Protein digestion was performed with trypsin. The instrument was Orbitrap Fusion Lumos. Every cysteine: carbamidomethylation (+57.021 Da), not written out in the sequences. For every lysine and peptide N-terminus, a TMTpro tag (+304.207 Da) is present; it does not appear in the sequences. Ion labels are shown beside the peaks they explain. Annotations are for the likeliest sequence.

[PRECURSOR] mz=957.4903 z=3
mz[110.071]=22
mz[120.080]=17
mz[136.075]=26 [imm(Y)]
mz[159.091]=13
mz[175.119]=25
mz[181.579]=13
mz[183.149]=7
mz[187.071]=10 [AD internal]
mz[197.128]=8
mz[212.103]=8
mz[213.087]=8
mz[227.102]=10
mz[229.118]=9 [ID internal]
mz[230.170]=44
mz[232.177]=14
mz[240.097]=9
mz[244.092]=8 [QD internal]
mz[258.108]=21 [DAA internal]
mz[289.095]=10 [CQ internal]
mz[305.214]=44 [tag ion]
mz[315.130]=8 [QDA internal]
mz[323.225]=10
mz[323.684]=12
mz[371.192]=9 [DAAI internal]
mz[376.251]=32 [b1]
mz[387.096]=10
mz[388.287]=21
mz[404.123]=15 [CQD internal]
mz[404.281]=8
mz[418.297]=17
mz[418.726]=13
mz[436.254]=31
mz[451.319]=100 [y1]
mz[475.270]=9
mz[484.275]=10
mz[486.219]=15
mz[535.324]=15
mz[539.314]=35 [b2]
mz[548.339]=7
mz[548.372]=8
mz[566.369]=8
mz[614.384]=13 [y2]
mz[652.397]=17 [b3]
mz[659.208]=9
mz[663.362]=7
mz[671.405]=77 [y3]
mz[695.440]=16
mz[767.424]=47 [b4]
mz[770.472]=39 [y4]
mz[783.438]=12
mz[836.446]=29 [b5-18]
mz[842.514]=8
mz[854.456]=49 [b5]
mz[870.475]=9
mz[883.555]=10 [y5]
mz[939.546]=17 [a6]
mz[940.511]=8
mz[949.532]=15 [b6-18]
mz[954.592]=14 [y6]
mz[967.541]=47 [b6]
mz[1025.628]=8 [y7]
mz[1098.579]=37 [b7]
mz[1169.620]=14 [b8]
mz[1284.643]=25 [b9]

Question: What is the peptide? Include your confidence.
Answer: AYIDSLMADGTCQDAAIVGYK
Chance of being right: 99%
Close rivals: n/a

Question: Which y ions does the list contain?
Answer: y1, y2, y3, y4, y5, y6 and y7.

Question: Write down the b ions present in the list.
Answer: b1, b2, b3, b4, b5, b6, b7, b8 and b9.

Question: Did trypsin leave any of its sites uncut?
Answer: The peptide contains none.